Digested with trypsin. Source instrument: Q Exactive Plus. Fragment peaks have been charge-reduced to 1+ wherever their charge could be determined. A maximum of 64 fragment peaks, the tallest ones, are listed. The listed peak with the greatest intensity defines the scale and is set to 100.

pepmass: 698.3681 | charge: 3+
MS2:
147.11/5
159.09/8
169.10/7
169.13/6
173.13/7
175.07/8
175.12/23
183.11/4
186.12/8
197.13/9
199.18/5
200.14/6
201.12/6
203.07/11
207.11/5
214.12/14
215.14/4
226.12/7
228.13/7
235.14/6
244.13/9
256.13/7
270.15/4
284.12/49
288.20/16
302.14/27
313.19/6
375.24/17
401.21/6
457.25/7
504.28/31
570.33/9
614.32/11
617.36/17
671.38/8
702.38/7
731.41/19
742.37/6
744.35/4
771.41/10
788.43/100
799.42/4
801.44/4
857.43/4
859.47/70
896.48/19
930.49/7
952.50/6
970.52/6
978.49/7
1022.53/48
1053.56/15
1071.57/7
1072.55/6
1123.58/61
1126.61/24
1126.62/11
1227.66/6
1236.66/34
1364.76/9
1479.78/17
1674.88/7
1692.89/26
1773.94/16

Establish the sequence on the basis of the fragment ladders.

Precursor at m/z 698.3681 and 3+, hence neutral mass 2092.082 Da.

y series, read from the C-terminus, beginning at water plus a proton (19.018):
y1 175.12: +156.10 = R
y2 288.20: +113.08 = L/I
y3 375.24: +87.04 = S
y4 504.28: +129.04 = E
y5 617.36: +113.08 = L/I
y6 731.41: +114.05 = N
y7 788.43: +57.02 = G
y8 859.47: +71.04 = A
y9 1022.53: +163.06 = Y
y10 1123.58: +101.05 = T
y11 1236.66: +113.08 = L/I
y12 1364.76: +128.10 = K
y13 1479.78: +115.02 = D
y15 1692.89: +213.11 = a gap (could be G + R, or N + V, in either order)
Difference between MH+ and the last y ion: 400.20 = a stretch of undetermined residues

The b-ion series, read from the N-terminus, with a start of 1.007 (one proton):
b2 203.07: +202.06 = a gap (could be A + M, or D + S, in either order)
b3 302.14: +99.07 = V
b4 401.21: +99.07 = V
b6 614.32: +213.11 = a gap (could be G + R, or N + V, in either order)
b8 857.43: +243.11 = a gap (could be D + K, or G + W, in either order)
b9 970.52: +113.09 = L/I
b10 1071.57: +101.05 = T

Reading, N- to C-terminus: [202.06 Da]VV[213.11 Da]DKLTYAGNLESLR (unresolved stretches are given as masses). Read L as L or I.

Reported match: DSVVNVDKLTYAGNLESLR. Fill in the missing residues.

Gap 202.06 -> DS (202.059)
Gap 213.11 -> NV (213.111)
Calculated mass 2092.080 Da; observed 2092.082 Da.

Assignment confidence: confident
Peak assignments:
SL-CO internal	173.13
a2	175.07
y1	175.12
SL-H2O internal	183.11
VN-CO internal	186.12
LT-H2O internal	197.13
NL-CO internal	200.14
SL internal	201.12
b2	203.07
VN internal	214.12
LT internal	215.14
NL internal	228.13
y4-NH3^2	244.13
b3-H2O	284.12
y2	288.20
b3	302.14
VVN internal	313.19
y3	375.24
b4	401.21
y4	504.28
b6	614.32
y5	617.36
y6	731.41
y7	788.43
b8	857.43
y8	859.47
y16^2	896.48
b9	970.52
y9	1022.53
b10-H2O	1053.56
b10	1071.57
y10	1123.58
y11	1236.66
y12	1364.76
y13	1479.78
y15-H2O	1674.88
y15	1692.89
y16-H2O	1773.94